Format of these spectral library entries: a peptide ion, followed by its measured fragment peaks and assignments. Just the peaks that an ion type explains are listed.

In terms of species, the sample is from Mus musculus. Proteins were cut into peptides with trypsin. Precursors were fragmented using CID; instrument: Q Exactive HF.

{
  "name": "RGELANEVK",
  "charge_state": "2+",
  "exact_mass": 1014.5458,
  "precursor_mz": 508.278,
  "masses": [246.18, 343.16, 343.17, 357.21, 377.18, 456.26, 489.27, 499.30, 527.29, 613.34, 641.34, 742.38, 753.35, 770.38, 841.45, 852.42, 869.45, 1015.55],
  "heights": [4.9, 1.0, 1.8, 1.8, 2.7, 7.7, 2.1, 3.2, 16.4, 5.3, 33.0, 21.3, 5.7, 57.0, 10.1, 1.2, 18.2, 100.0],
  "ann": ["y2", "internal NEV", "b3", "y3-H2O", "b7-NH3^2", "b4", "y4", "a5", "b5", "a6", "b6", "a7", "b7-NH3", "b7", "a8", "b8-NH3", "b8", "precursor"]
}
Est. probability: 99%